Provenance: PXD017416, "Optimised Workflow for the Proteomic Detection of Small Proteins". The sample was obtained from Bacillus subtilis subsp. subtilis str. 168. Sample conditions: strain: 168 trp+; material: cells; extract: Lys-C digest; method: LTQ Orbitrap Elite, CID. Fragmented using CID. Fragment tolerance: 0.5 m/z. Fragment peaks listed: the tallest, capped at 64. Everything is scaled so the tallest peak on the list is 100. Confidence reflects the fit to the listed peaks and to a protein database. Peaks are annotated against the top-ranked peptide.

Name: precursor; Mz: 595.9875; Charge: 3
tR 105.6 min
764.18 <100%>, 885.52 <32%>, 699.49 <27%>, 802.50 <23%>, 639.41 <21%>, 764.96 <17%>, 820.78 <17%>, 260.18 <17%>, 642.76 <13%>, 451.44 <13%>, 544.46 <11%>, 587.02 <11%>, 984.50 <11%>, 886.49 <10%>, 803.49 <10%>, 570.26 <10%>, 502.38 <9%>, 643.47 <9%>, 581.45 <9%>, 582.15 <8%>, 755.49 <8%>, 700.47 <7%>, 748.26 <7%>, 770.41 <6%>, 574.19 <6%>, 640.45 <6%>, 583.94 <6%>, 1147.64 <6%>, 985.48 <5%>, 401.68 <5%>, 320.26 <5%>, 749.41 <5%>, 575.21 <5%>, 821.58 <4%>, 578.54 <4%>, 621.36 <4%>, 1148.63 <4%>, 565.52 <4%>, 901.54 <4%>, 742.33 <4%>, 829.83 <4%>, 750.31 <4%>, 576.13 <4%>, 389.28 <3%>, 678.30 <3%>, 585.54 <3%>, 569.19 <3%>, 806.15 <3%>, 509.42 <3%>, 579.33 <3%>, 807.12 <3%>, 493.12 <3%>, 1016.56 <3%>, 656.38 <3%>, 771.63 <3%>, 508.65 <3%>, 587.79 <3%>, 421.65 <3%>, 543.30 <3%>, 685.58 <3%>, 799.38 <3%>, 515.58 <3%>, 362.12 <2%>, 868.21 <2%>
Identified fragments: 260.18 (y2 +LK), 389.28 (y3 +E), 502.38 (y4 +L), 639.41 (y5 +H), 320.26 (y5^2), 802.50 (y6 +Y), 901.54 (y7 +V), 451.44 (y7^2), 1016.56 (y8 +D), 544.46 (y9^2 +A), 570.26 (b5), 770.41 (b7 +EA), 885.52 (b8 +D), 984.50 (b9 +V), 1147.64 (b10 +Y), 642.76 (b11^2 +H), 764.18 (b13^2 +LE), 820.78 (b14^2 +L), 621.36 (y5-H2O), 699.49 (b6 or b12^2), 640.45 (y5 iso1), 803.49 (y6 iso1), 886.49 (b8 iso1), 985.48 (b9 iso1), 1148.63 (b10 iso1)
Top hit: (+43.01)-AVRSLEADVYHLELK
Conf.: 0.85
Other contenders: another sequence or form (confidence 0.15)
Mods: carbamylation on the N-terminus; Theoretical neutral mass: 1784.9421 Da; Precursor mass error: -0.8 ppm; Explained intensity: 67%; Bonds covered: 10 of 14; Residues whose order the peaks leave open: A1-L5